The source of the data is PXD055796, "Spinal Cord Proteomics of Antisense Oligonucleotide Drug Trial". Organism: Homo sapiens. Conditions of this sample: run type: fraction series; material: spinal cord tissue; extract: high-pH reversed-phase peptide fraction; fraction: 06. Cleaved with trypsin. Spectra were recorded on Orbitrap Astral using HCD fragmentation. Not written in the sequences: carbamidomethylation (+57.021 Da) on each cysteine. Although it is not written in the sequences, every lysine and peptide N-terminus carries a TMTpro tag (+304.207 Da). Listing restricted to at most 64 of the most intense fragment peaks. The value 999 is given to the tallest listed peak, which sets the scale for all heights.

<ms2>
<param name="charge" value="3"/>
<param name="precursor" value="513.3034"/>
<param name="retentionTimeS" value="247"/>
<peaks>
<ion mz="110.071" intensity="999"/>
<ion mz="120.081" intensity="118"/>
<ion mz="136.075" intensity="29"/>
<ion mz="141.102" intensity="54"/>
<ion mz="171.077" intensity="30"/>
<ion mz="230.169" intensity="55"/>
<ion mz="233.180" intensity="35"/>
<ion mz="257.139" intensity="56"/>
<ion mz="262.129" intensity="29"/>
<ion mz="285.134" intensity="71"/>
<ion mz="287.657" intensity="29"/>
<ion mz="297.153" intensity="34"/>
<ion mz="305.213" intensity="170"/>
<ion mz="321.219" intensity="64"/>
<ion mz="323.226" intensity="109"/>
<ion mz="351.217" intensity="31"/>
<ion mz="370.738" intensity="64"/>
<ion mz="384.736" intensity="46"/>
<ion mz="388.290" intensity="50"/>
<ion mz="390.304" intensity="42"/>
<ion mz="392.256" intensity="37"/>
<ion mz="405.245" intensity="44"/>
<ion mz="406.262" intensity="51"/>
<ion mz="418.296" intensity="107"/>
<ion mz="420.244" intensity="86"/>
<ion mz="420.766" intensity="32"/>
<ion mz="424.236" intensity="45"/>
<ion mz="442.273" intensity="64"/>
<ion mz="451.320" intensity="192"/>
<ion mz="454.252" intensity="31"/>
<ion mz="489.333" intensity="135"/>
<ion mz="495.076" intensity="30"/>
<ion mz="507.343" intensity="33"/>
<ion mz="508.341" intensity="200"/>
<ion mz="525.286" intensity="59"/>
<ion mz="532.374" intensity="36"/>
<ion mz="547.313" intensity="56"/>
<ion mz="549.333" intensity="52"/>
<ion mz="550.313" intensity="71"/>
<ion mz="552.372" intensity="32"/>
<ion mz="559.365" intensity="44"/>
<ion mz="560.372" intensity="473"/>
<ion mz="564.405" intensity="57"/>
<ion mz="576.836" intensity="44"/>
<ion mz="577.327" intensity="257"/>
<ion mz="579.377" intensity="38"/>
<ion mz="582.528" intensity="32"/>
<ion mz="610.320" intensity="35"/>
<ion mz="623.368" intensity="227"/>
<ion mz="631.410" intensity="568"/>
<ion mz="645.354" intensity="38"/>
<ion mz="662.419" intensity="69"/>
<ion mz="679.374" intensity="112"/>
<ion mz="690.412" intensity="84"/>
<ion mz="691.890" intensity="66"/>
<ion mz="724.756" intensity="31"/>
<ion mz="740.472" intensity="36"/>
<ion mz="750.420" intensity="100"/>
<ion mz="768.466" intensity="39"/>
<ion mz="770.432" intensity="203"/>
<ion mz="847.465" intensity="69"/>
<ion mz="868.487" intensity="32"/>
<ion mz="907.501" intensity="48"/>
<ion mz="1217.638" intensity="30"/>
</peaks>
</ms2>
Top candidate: LAAAHFDGK [very strong]
Monoisotopic mass: 1536.8910 Da; Mass error: -1.7 ppm; Matched intensity: 62%; Bonds covered: 8 of 8; Protein: NmrA-like family domain-containing protein 1 (NMRAL1, Q9HBL8); Residues: 125-133; Observed mass: 1536.888 Da
Ions assigned: 451.320 (y1); 508.341 (y2); 623.368 (y3); 770.432 (y4); 907.501 (y5); 454.252 (y5++); 525.286 (y7++); 418.296 (b1); 489.333 (b2); 560.372 (b3); 631.410 (b4); 768.466 (b5); 384.736 (b5++); 390.304 (a1); 532.374 (a3); 740.472 (a5); 257.139 (HF-CO internal); 285.134 (HF internal); 110.071 (Imm-H); 120.081 (Imm-F); 305.213 (tag ion)